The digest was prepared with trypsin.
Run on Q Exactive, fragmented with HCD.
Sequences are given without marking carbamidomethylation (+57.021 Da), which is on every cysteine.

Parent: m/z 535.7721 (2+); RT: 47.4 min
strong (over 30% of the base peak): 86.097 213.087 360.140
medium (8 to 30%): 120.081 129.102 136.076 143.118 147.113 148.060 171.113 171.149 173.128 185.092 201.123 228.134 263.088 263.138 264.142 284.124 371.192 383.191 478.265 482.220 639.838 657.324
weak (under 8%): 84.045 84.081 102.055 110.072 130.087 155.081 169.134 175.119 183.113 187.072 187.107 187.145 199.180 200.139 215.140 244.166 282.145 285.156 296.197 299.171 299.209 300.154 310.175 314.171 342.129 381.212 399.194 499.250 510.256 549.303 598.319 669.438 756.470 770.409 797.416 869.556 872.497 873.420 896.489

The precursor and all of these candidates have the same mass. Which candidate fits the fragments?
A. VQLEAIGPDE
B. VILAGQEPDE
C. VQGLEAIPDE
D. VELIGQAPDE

Candidate C, VQGLEAIPDE. In terms of matched b and y ions, the counts are 4 for A, 3 for B, 6 for C and 3 for D.

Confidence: 99%
Peak identities: y1+ 148.06 | y2+ 263.09 | y3+ 360.14 | b2+ 228.13 | b3+ 285.16 | b6+ 598.32 | y3-H2O+ 342.13 | b4-NH3+ 381.21 | b5-NH3+ 510.26 | a2+ 200.14 | internal-GLE-H2O 282.15 | internal-QGL 299.17 | internal-GLE 300.15 | internal-LEA 314.17 | internal-GLEA 371.19 | imm(E-H2O) 84.05 | imm(L/I) 86.10 | imm(E) 102.06